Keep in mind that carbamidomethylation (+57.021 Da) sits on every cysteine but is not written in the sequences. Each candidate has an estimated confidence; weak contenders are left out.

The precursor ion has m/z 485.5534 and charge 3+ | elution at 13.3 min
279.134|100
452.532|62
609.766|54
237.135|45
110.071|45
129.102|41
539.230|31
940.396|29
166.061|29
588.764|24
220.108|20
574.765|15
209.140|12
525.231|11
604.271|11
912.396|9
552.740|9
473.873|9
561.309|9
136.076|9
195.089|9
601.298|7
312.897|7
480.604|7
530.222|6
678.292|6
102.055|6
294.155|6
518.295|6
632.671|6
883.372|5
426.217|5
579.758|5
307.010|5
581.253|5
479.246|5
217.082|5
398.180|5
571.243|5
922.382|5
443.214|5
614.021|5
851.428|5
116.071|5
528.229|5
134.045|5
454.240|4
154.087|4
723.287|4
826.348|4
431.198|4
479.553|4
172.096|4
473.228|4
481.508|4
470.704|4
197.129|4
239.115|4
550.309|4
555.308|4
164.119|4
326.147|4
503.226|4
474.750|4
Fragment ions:
* 279.134 = y2 +PY
* 503.226 = y4 +SH
* 604.271 = y5 +T
* 552.740 = y9++
* 581.253 = y10++ +G
* 609.766 = y11++ +G
* 678.292 = y12++ +H
* 452.532 = y12+++
* 237.135 = b2 +VH
* 294.155 = b3 +G
* 723.287 = b7
* 588.764 = b11++
* 398.180 = y3-H2O
* 579.758 = b11-H2O++
* 209.140 = a2
* 479.553 = prec-H2O+++
* 195.089 = internal HG
* 326.147 = internal TSH
* 454.240 = internal KTSH
* 110.071 = imm. H
* 136.076 = imm. Y
Best hit: VHGGPCDKTSHPY (confidence 99%)
Chemical formula: C62H91N19O20S; Calculated monoisotopic mass: 1453.6408 Da; Precursor error: -1.7 ppm; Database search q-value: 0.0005; Protein: Kallikrein-6 (KLK6, Q92876); Residues: 23-35; Taxon: Homo sapiens; Order taken from the database: P5-D7, S10-H11, P12-Y13

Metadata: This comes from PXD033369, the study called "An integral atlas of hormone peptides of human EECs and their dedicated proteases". The material is from Homo sapiens. Conditions of this sample: genotype: wild type. The peptides were not produced by a protease digestion step. Data acquired on Orbitrap Exploris 480.